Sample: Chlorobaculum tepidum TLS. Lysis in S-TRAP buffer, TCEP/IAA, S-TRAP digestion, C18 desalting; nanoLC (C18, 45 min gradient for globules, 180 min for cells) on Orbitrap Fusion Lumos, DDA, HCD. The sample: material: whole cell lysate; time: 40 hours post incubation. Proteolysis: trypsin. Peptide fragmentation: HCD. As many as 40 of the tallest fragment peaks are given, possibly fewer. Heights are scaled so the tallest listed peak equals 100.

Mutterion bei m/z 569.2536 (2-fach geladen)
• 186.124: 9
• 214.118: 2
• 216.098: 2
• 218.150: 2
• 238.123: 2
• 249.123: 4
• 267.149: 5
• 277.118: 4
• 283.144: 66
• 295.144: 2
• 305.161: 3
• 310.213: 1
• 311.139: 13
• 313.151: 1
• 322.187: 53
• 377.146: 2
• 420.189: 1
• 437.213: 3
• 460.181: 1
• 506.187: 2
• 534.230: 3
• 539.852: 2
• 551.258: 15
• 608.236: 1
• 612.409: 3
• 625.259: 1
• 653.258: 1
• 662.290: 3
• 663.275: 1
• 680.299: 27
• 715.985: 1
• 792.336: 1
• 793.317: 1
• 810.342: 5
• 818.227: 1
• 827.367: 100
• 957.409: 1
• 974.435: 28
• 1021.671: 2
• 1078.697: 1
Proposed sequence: YFFENDFR (very strong)
Mods: none
Chemical formula: C55H68N12O15
Matched intensity: 90%
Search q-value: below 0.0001
Taxon: Chlorobaculum tepidum
Marked peaks:
• 186.124: 9 [?]
• 214.118: 2 [?]
• 216.098: 2 [?]
• 218.150: 2 [?]
• 238.123: 2 [?]
• 249.123: 4 [internal FE-CO]
• 267.149: 5 [internal FF-CO]
• 277.118: 4 [internal FE]
• 283.144: 66 [a2+]
• 295.144: 2 [internal FF]
• 305.161: 3 [y2-NH3+]
• 310.213: 1 [?]
• 311.139: 13 [b2+]
• 313.151: 1 [?]
• 322.187: 53 [y2+]
• 377.146: 2 [internal NDF]
• 420.189: 1 [y3-NH3+]
• 437.213: 3 [y3+]
• 460.181: 1 [?]
• 506.187: 2 [internal FEND]
• 534.230: 3 [y4-NH3+]
• 539.852: 2 [?]
• 551.258: 15 [y4+]
• 608.236: 1 [?]
• 612.409: 3 [?]
• 625.259: 1 [?]
• 653.258: 1 [?]
• 662.290: 3 [y5-H2O+]
• 663.275: 1 [y5-NH3+]
• 680.299: 27 [y5+]
• 715.985: 1 [?]
• 792.336: 1 [?]
• 793.317: 1 [?]
• 810.342: 5 [y6-NH3+]
• 818.227: 1 [?]
• 827.367: 100 [y6+]
• 957.409: 1 [y7-NH3+]
• 974.435: 28 [y7+]
• 1021.671: 2 [?]
• 1078.697: 1 [?]